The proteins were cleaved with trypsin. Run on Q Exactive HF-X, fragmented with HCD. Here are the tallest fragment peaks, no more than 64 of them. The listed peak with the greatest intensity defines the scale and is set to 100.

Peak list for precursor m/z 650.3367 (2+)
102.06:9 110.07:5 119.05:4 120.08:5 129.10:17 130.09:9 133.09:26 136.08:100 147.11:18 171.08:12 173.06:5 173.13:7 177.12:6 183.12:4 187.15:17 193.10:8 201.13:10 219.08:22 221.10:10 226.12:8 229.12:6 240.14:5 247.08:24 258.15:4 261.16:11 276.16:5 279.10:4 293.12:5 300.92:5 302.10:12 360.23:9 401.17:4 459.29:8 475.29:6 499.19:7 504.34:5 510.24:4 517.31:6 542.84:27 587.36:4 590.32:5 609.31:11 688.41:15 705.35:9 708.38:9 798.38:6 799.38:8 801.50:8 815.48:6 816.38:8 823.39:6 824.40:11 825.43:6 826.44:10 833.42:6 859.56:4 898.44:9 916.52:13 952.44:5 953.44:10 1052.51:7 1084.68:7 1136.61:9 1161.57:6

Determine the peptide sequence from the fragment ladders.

Neutral mass 1298.659 Da (precursor m/z 650.3367, 2+).

Beginning at water plus a proton (19.018), read the y ions from the C-terminus:
y1 147.11: +128.09 = K
y2 261.16: +114.05 = N
y3 360.23: +99.07 = V
y4 459.29: +99.06 = V
y5 587.36: +128.07 = Q
y6 688.41: +101.05 = T
y7 801.50: +113.09 = L/I
y8 916.52: +115.02 = D
y10 1136.61: +220.09 = possibly G + Y (order not shown)
Gap between the last y ion and the whole peptide (MH+): 163.06 = Y

b series, reading in from the N-terminus, initial value a proton (1.007):
b2 221.10: +220.09 = possibly G + Y (order not shown)
b4 499.19: +278.09 = possibly D + Y, or F + M, or M + M(+15.99) (order not shown)

b 221.10 plus y 1136.61 differs from the neutral mass plus two protons by 57.04 = G
b 221.10 plus y 916.52 differs from the neutral mass plus two protons by 163.05 = Y

The peptide that matches is YGYDLTQVVNK, with a calculated mass of 1298.651 Da. Telling L from I takes more than these masses.

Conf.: highly likely, 90%
Marked peaks:
y1-H2O 129.10
y1-NH3 130.09
Y immonium 136.08
y1 147.11
a2 193.10
b2 221.10
y2 261.16
y3 360.23
y4 459.29
b4 499.19
y5 587.36
y6 688.41
y7 801.50
y8 916.52
y10 1136.61